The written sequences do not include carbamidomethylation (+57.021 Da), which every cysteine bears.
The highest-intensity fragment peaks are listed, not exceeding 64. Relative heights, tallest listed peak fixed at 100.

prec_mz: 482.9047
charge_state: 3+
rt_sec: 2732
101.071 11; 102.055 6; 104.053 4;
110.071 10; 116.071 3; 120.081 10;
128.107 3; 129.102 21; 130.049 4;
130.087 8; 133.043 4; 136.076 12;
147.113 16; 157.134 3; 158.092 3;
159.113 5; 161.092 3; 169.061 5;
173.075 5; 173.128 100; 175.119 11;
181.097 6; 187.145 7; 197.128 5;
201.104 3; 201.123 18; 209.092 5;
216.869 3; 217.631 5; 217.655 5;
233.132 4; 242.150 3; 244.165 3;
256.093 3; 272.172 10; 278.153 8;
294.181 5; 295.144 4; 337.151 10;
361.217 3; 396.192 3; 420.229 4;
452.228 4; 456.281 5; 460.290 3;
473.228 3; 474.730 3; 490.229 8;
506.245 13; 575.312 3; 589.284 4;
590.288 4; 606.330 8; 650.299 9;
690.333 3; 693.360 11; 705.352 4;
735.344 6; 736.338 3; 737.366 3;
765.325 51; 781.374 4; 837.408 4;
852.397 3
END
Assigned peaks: y1 (175.119), y3 (452.228), y4 (589.284), y4++ (295.144), y5 (690.333), y6++ (396.192), y8++ (490.229), y1-NH3 (158.092), b2-H2O (209.092), b3-H2O (337.151), a1 (102.055), immonium Q (101.071), immonium H (110.071), immonium Y (136.076)
Top candidate: EPQISTTTHYNR [almost certain, 99%]
Chemical formula: C61H95N19O22
Calculated monoisotopic mass: 1445.6899 Da
Share of listed intensity explained: 18%
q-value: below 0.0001
Protein: Receptor-type tyrosine-protein phosphatase zeta (PTPRZ1, P23471)
Location: 458-469
Protein's organism: Homo sapiens
Observed mass: 1445.692 Da
Order taken from the database: E1-I4, S5-T6, Y10-N11

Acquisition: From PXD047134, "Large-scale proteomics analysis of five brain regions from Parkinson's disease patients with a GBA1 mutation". Sample species: Homo sapiens. The proteins were cleaved with trypsin. For these measurements the instrument was Q Exactive HF and fragmentation was done by HCD.